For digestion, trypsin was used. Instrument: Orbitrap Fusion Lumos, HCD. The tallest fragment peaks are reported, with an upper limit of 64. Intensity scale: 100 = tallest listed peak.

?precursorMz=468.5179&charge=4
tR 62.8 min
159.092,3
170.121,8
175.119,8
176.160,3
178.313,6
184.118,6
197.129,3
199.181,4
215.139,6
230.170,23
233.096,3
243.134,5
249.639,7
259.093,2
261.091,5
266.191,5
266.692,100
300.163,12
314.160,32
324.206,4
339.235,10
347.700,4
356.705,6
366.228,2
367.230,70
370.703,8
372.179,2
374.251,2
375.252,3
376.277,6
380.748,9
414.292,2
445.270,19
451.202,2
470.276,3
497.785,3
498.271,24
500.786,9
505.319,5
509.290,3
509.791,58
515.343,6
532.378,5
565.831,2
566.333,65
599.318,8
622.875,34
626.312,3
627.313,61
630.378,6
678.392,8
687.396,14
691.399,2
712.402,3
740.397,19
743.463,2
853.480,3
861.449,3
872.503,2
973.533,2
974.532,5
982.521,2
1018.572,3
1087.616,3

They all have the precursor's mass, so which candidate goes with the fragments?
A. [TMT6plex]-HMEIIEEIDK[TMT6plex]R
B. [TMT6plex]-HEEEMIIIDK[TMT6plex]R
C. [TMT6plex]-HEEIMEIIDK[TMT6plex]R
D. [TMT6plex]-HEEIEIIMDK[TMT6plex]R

It's A: [TMT6plex]-HMEIIEEIDK[TMT6plex]R.

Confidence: near certain, 99%
Peak identities: y1 at 175.119, y2 at 532.378, y2^2 at 266.692, y3^2 at 324.206, y4^2 at 380.748, y5^2 at 445.270, y6 at 1018.572, y6^2 at 509.791, y7^2 at 566.333, y8^2 at 622.875, y9^2 at 687.396, b1 at 367.230, b1^2 at 184.118, b2 at 498.271, b2^2 at 249.639, b3 at 627.313, b3^2 at 314.160, b4 at 740.397, b4^2 at 370.703, b5 at 853.480, b6 at 982.521, y3-17 at 630.378, y4-17 at 743.463, y5-17 at 872.503, y6-18^2 at 500.786, y9-18^2 at 678.392, a1 at 339.235, a2 at 470.276, a3 at 599.318, a4 at 712.402, int(EI-28) at 215.139, int(ME-28) at 233.096, int(EI) at 243.134, int(EE) at 259.093, int(ME) at 261.091, int(IEE) at 372.179, intact tag at 230.170